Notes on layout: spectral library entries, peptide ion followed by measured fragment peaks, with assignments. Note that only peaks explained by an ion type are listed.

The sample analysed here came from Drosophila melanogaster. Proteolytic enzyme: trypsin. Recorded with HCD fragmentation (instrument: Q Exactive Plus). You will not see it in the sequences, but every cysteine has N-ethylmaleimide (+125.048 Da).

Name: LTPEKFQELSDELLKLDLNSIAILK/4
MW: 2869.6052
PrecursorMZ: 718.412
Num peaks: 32
199.1078 10 TP internal
201.1237 7 LS internal
215.1392 47 b(2)
225.1236 7 EL-H2O internal
227.1033 13 PE internal
242.1860 9 y(2)-H2O
243.1343 9 EL internal
260.1968 19 y(2)
422.7318 7 b(7)^2
444.3192 10 y(4)
614.3885 15 y(11)^2
644.4359 7 y(6)
664.8753 37 y(23)^4
665.1268 51 y(23)^4 M+1
670.9319 10 y(12)^2
758.4761 11 y(7)
759.3666 8 PEKFQE internal
791.9921 9 y(14)^2
810.7992 14 y(21)^3
849.5058 15 y(15)^2
853.8147 6 y(22)^3
871.5627 12 y(8)
886.1654 100 y(23)^3
893.0238 25 y(16)^2
919.8442 8 y(24)^3
949.5657 12 y(17)^2
986.5898 26 y(9)
1014.0865 9 y(18)^2
1099.6742 28 y(10)
1151.6486 21 y(20)^2
1215.6934 7 y(21)^2
1227.7642 11 y(11)
Estimated confidence: firm

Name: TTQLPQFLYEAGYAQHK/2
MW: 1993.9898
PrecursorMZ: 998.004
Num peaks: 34
147.1129 7 y(1)
185.0920 11 b(2)-H2O
214.1551 8 QL-CO internal
226.1188 11 PQ internal
230.1139 4 TQ internal
242.1498 6 QL internal
284.1722 7 y(2)
313.1506 30 b(3)-H2O
331.1612 40 b(3)
343.1980 4 TQL internal
373.1869 8 PQF internal
412.2307 3 y(3)
416.2504 5 a(4)
426.2349 6 b(4)-H2O
444.2458 19 b(4)
483.2684 7 y(4)
486.2711 9 LPQF internal
703.3514 11 y(6)
767.8747 3 y(13)-NH3^2
774.3879 13 y(7)
776.3827 43 y(13)^2
816.4248 5 b(7)
832.9239 7 y(14)^2
833.4265 8 y(14)^2 M+1
888.4438 4 y(15)-NH3^2
903.4304 15 y(8)
988.9966 5 prec-H2O^2
1066.4938 24 y(9)
1179.5795 16 y(10)
1326.6497 15 y(11)
1454.7056 4 y(12)
1533.7482 5 y(13)-H2O
1551.7600 100 y(13)
1664.8447 5 y(14)
Estimated confidence: firm

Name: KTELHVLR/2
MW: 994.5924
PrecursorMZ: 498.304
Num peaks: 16
72.0816 42 imm(V)
74.0608 20 imm(T)
84.0449 24 imm(E-H2O)
84.0815 100 imm(K-NH3)
86.0970 53 imm(L/I)
102.0554 37 imm(E)
110.0718 21 imm(H)
112.0873 11 imm(R-NH3)
175.1191 51 y(1)
434.2569 15 y(7)^2
489.2966 24 prec-H2O^2
489.7910 38 prec-NH3^2
524.3304 16 y(4)
637.4164 17 y(5)
766.4582 22 y(6)
867.5046 43 y(7)
Estimated confidence: firm

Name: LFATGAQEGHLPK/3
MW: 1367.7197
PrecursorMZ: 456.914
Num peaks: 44
101.0715 10 imm(Q)
102.0555 4 imm(E)
110.0716 6 imm(H)
120.0811 100 imm(F)
129.0661 4 GA internal
129.1025 17 y(1)-H2O
130.0864 7 y(1)-NH3
145.0973 12 AT-CO internal
147.1129 13 y(1)
155.0815 4 AT-H2O internal
159.0765 6 TG internal
173.0923 13 AT internal
191.1178 9 FA-CO internal
200.1028 3 AQ internal
212.1032 12 ATG-H2O internal
219.1132 10 FA internal
226.1553 8 y(2)-H2O
230.1137 9 ATG internal
233.1650 89 a(2)
244.1657 56 y(2)
261.1599 28 b(2)
301.1507 6 ATGA internal
308.1723 3 GHL internal
357.2503 9 y(3)
395.7146 4 y(7)-H2O^2
396.2063 5 y(7)-NH3^2
437.2143 6 EGHL internal
440.2386 6 y(8)^2
468.7486 26 y(9)^2
494.3093 4 y(4)
510.2676 6 y(10)-H2O^2
519.2728 31 y(10)^2
545.7859 9 y(11)-H2O^2
551.3306 10 y(5)
554.7906 32 y(11)^2
619.3181 6 y(12)-H2O^2
628.3245 8 y(12)^2
680.3732 16 y(6)
791.4052 9 y(7)-NH3
808.4319 11 y(7)
879.4704 5 y(8)
936.4893 21 y(9)
1012.4818 4 b(10)
1037.5377 8 y(10)
Estimated confidence: firm

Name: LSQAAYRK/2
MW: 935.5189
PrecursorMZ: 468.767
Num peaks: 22
84.0452 15 imm(Q-NH3)
84.0815 26 imm(K-NH3)
86.0971 100 imm(L/I)
101.0714 50 imm(Q)
129.1023 45 y(1)-H2O
130.0863 7 y(1)-NH3
136.0759 7 imm(Y)
147.1129 17 y(1)
173.1286 24 a(2)
201.1235 19 b(2)
216.0982 15 SQ internal
311.1710 9 b(3)-H2O
360.1949 44 y(6)-NH3^2
368.7087 12 y(6)^2
412.2249 53 y(7)^2
459.7627 7 prec-H2O^2
460.2559 6 prec-NH3^2
466.2794 7 y(3)
537.3159 18 y(4)
608.3527 50 y(5)
736.4117 32 y(6)
823.4424 19 y(7)
Estimated confidence: firm

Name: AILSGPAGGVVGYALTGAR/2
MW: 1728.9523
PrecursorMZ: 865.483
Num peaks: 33
136.0759 7 imm(Y)
157.1338 31 a(2)
175.1190 14 y(1)
185.1287 56 b(2)
201.1238 13 LS internal
242.1136 8 SGP internal
283.1400 10 GPAG internal
298.2127 24 b(3)
303.1776 17 y(3)
313.1514 8 SGPA internal
382.2097 9 PAGGV internal
385.2442 15 b(4)
404.2254 18 y(4)
481.2750 9 PAGGVV internal
517.3098 12 y(5)
588.3466 24 y(6)
610.3564 7 b(7)
644.8541 59 y(14)^2
673.3652 45 y(15)^2
716.8830 20 y(16)^2
751.4123 16 y(7)
764.9064 7 y(17)-NH3^2
773.4227 30 y(17)^2
808.4313 100 y(8)
907.5010 77 y(9)
1006.5669 27 y(10)
1063.5903 48 y(11)
1120.6089 70 y(12)
1191.6495 14 y(13)
1288.7025 80 y(14)
1345.7228 56 y(15)
1432.7542 40 y(16)
1545.8370 8 y(17)
Estimated confidence: firm